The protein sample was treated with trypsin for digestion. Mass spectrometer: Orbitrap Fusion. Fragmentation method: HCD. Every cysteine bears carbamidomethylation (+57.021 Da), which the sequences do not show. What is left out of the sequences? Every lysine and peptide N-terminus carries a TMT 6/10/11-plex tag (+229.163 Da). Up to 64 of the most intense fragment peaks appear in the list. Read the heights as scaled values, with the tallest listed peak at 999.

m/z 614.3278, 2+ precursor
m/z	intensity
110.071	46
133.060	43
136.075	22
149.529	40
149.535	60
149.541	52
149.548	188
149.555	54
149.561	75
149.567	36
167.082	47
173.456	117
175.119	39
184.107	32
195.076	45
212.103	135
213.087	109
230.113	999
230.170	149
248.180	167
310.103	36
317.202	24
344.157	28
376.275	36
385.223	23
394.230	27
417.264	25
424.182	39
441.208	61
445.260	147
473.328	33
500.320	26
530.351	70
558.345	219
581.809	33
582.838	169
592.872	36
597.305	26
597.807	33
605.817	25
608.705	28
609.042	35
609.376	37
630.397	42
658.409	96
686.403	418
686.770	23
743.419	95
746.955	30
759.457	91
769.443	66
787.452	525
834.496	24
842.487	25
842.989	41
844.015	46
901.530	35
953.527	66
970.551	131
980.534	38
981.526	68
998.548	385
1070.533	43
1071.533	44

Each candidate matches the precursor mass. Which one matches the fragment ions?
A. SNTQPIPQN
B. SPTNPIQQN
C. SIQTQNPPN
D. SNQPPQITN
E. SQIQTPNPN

Answer: E, SQIQTPNPN. Looking at matched b and y ions, we get 2 for A, 2 for B, 7 for C, 2 for D and 10 for E.

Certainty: very strong
Labelled peaks: 133.06 (y1), 212.10 (y2-H2O), 213.09 (y2-NH3), 230.11 (y2), 230.17 (tag ion), 317.20 (b1), 344.16 (y3), 417.26 (a2), 424.18 (y4-NH3), 441.21 (y4), 445.26 (b2), 530.35 (a3), 558.35 (b3), 605.82 (p-NH3 2+), 658.41 (a4), 686.40 (b4), 759.46 (a5), 769.44 (b5-H2O), 787.45 (b5), 970.55 (a7), 980.53 (b7-H2O), 981.53 (b7-NH3), 998.55 (b7)